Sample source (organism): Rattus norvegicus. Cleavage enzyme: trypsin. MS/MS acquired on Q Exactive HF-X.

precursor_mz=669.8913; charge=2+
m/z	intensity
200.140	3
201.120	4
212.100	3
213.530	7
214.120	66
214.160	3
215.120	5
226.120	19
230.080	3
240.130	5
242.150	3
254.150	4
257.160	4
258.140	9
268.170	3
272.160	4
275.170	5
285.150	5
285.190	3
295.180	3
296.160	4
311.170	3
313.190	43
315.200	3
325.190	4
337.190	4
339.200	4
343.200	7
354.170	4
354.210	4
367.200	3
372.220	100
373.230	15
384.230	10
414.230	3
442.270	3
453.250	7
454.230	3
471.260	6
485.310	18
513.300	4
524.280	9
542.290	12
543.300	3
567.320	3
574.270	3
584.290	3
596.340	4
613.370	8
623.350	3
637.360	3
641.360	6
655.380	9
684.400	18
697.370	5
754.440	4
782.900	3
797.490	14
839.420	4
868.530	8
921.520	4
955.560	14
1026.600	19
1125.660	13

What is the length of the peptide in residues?
Its length is 13 residues.

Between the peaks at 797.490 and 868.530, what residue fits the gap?
The gap equals 71.040 and corresponds to alanine (A), which has a residue mass of 71.037.

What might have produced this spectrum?
1. NVVASALAQIPQK [99%]

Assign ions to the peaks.
- b2, 214.120
- int PQ, 226.120
- int QI, 242.150
- int SAL-H2O, 254.150
- y2-H2O, 257.160
- y2-NH3, 258.140
- int SAL, 272.160
- y2, 275.170
- a3, 285.190
- b3-H2O, 295.180
- b3-NH3, 296.160
- b3, 313.190
- int ASAL, 343.200
- b4-NH3, 367.200
- y3, 372.220
- b4, 384.230
- b5-H2O, 453.250
- b5-NH3, 454.230
- b5, 471.260
- y4, 485.310
- b6-H2O, 524.280
- b6, 542.290
- y5-NH3, 596.340
- y5, 613.370
- b7-H2O, 637.360
- b7, 655.380
- y6, 684.400
- y7, 797.490
- y8, 868.530
- y9, 955.560
- y10, 1026.600
- y11, 1125.660

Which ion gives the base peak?
m/z 372.220 is assigned as y3, that is, the last 3 residues (PQK), charge 1+.

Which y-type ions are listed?
y2, y3, y4, y5, y6, y7, y8, y9, y10 and y11.

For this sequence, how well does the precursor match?
The deviation from the calculated m/z of 669.8906 is +1.0 ppm.